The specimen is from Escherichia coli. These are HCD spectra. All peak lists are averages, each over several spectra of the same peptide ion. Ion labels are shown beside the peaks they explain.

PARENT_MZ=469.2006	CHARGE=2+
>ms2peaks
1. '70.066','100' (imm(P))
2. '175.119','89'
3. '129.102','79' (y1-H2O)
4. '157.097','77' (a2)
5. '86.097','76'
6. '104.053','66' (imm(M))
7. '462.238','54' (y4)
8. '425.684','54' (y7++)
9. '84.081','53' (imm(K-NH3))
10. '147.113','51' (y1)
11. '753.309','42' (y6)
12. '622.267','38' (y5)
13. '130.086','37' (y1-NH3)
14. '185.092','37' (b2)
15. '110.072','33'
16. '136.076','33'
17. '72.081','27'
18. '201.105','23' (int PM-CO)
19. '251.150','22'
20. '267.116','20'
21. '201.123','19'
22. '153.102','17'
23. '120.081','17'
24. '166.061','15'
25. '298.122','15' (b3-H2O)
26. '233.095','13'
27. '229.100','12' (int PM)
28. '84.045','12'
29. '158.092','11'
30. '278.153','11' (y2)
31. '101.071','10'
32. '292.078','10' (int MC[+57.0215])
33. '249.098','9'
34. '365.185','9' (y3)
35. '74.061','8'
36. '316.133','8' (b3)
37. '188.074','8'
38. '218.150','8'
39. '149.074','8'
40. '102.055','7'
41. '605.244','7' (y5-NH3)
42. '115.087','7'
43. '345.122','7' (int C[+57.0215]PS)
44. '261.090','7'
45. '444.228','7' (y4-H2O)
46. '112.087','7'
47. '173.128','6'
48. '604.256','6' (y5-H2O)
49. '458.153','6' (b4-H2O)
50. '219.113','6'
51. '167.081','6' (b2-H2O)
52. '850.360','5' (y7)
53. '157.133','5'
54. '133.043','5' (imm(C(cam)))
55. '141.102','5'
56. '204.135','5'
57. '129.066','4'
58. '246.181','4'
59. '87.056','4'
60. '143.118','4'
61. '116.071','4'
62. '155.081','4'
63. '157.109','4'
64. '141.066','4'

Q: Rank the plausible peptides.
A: SPMC[+57.0215]PSMK [confident]